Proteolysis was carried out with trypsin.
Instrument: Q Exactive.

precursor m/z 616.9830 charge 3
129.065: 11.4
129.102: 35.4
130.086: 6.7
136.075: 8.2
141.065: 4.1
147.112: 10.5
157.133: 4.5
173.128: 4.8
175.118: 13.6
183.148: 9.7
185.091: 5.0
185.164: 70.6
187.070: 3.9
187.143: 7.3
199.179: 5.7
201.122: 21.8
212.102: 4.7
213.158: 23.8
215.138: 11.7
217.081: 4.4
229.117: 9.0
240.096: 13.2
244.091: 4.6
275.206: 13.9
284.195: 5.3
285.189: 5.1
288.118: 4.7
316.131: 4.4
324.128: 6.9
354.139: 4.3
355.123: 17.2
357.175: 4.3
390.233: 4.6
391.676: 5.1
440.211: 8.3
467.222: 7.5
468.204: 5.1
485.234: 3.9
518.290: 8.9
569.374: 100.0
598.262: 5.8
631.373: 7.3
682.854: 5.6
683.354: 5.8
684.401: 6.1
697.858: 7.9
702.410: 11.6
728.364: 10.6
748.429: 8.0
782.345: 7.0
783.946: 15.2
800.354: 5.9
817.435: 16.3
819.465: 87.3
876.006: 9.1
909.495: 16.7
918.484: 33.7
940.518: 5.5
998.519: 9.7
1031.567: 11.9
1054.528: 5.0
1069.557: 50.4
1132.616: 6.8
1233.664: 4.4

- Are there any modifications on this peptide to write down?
  No modifications to list.

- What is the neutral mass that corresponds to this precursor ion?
  With 1.00728 as the proton mass, (m/z − 1.00728) × 3 = 1847.927 Da.

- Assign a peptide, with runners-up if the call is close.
  QQDIMTTLTDAIQDKK, confident, 99%

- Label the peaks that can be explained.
  y(1)-H2O	129.10
y(1)-NH3	130.09
y(1)	147.11
b(2)-NH3	240.10
y(2)	275.21
TDA internal	288.12
b(3)-H2O	354.14
b(3)-NH3	355.12
QDI internal	357.18
y(3)	390.23
b(4)-H2O	467.22
b(4)-NH3	468.20
b(4)	485.23
y(4)	518.29
b(5)-H2O	598.26
y(5)	631.37
y(12) 2+	682.85
y(12) 2+ M+1	683.35
y(6)-H2O	684.40
y(6)	702.41
b(7)-H2O	800.35
y(7)	817.44
y(8)	918.48
y(9)	1031.57
y(10)	1132.62
y(11)	1233.66

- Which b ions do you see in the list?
  b4.